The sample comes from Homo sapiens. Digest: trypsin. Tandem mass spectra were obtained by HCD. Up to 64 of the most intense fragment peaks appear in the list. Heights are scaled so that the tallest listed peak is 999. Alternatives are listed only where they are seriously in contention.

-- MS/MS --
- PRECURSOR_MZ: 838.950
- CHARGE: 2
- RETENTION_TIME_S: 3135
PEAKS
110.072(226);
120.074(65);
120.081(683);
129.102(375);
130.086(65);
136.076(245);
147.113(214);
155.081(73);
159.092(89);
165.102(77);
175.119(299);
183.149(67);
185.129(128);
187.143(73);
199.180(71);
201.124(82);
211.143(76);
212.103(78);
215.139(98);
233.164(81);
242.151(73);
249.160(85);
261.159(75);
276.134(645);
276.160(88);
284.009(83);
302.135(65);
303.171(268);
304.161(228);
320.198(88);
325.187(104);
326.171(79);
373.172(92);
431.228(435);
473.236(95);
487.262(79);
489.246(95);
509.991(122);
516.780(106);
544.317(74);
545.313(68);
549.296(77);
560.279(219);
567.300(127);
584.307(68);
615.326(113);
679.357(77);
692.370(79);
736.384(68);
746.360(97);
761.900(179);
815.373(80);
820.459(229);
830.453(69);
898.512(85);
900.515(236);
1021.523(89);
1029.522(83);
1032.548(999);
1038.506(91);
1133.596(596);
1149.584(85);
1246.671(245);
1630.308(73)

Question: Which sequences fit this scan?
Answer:
* [Acetyl]-LFQITPDKIQFER 99%

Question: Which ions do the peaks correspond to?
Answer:
120.081 → immonium F
175.119 → y1
187.143 → int(IT-CO)
215.139 → int(IT)
242.151 → int(QI)
276.134 → int(FQ)
303.171 → b2
304.161 → y2
431.228 → b3
516.780 → y8²⁺
544.317 → b4
567.300 → y9²⁺
615.326 → y10-NH3²⁺
679.357 → y11-NH3²⁺
692.370 → y5
820.459 → y6
1032.548 → y8
1133.596 → y9
1246.671 → y10

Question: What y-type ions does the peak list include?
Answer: y1, y2, y5, y6, y8, y9 and y10.